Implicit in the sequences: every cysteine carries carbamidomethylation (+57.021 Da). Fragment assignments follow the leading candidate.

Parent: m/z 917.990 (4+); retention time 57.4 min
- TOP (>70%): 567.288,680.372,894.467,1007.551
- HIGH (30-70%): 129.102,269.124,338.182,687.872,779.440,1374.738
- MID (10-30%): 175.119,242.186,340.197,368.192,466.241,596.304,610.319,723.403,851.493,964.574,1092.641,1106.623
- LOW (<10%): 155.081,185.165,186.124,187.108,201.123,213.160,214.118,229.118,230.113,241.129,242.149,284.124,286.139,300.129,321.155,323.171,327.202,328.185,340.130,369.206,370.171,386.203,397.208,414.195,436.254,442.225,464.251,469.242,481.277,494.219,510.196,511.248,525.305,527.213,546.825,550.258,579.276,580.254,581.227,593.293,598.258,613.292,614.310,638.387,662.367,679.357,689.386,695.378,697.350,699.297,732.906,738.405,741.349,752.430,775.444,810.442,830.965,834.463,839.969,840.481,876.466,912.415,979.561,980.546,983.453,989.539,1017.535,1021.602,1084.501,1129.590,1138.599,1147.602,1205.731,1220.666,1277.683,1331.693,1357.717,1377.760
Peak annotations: y1 +R (175.119), y2 +Y (338.182), y3 +Q (466.241), y4 +T (567.288), y5 +L (680.372), y6 +V (779.440), y7 +D (894.467), y8 +L (1007.551), y9 +V (1106.623), y10 +N (1220.666), y11 +G (1277.683), y12 +P (1374.738), y12^2 (687.872), b2 +LK (242.186), b5 +PAD (525.305), b6 +I (638.387), b7 +N (752.430), b8 +V (851.493), b9 +I (964.574), b10 +G (1021.602), b11 +A (1092.641), b11^2 (546.825), b12 +L (1205.731), b14 +GD (1377.760), b14^2 (689.386), b15^2 +S (732.906), b17^2 +LT (839.969), b21^2 (989.539), b25^2 (1147.602), y2-NH3 (321.155), y4-NH3 (550.258), y5-H2O (662.367), y12-NH3 (1357.717), y12-NH3^2 (679.357), b8-NH3 (834.463), b17-H2O^2 (830.965), b25-H2O^2 (1138.599), internal PG (155.081), internal VI-CO (185.165), internal NV-CO (186.124), internal SL (201.123), internal VI (213.160), internal NV (214.118), internal DI (229.118), internal TQ (230.113), internal IGA (242.149), internal PGN (269.124), internal PAD (284.124), internal LGD (286.139), internal AGNG (300.129), internal INV (327.202), internal VLD (328.185), internal PGNV (368.192), internal TPGN (370.171), internal PADI (397.208), internal ADIN (414.195), internal PGNVL (481.277), internal PADIN (511.248), internal PGNVLD (596.304), internal PADINV (610.319)
Leading candidate: LKPADINVIGALGDSLTAGNGAGSTPGNVLDVLTQYR selected as M+1
Confidence in the match: 65%
Close rivals: LKPADINVIGALGDSLTAGN[Deamidated]GAGSTPGNVLDVLTQYR (prob. 25%)
Species: Homo sapiens

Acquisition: Sample from Homo sapiens. The digest was prepared with trypsin. Fragmentation method: HCD.